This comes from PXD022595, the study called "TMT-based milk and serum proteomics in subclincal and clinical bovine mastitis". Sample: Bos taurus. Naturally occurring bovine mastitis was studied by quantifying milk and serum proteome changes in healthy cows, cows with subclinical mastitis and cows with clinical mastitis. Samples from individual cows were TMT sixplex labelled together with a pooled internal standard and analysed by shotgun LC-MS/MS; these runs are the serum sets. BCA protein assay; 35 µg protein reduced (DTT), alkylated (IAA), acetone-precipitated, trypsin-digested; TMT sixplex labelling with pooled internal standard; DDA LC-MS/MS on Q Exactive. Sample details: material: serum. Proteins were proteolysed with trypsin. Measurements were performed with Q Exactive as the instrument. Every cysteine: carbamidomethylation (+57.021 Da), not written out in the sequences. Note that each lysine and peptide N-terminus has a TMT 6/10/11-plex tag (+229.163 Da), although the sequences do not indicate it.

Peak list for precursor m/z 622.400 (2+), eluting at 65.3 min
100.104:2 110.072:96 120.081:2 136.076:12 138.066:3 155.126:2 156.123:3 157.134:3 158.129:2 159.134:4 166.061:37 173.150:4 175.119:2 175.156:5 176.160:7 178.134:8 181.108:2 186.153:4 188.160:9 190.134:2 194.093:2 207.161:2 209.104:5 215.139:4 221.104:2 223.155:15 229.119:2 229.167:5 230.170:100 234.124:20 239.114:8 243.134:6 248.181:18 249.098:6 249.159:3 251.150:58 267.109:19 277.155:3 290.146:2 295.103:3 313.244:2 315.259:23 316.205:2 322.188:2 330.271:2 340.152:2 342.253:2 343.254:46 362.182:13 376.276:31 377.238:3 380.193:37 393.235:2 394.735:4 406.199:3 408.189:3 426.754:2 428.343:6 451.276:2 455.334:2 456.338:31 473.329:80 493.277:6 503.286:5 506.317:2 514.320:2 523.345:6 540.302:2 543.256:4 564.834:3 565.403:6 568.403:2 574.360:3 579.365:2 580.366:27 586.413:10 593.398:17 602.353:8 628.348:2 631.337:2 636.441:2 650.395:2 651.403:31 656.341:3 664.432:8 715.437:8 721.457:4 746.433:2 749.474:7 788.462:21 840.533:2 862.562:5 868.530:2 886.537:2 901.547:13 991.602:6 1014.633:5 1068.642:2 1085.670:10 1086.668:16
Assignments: 376.276 -> y1 | 523.345 -> y2 | 580.366 -> y3 | 651.403 -> y4 | 788.462 -> y5 | 394.735 -> y5^2 | 901.547 -> y6 | 451.276 -> y6^2 | 343.254 -> b1 | 456.338 -> b2 | 593.398 -> b3 | 664.432 -> b4 | 721.457 -> b5 | 868.530 -> b6 | 506.317 -> y2-NH3 | 315.259 -> a1 | 428.343 -> a2 | 565.403 -> a3 | 636.441 -> a4 | 840.533 -> a6 | 322.188 -> int. LHA | 110.072 -> imm. H | 120.081 -> imm. F | 230.170 -> cleaved tag
First choice: LLHAGFK - high
Modified residues: only the fixed ones; Calculated mass: 1242.7854 Da; Intensity explained: 46%; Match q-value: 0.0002; Order taken from the database: none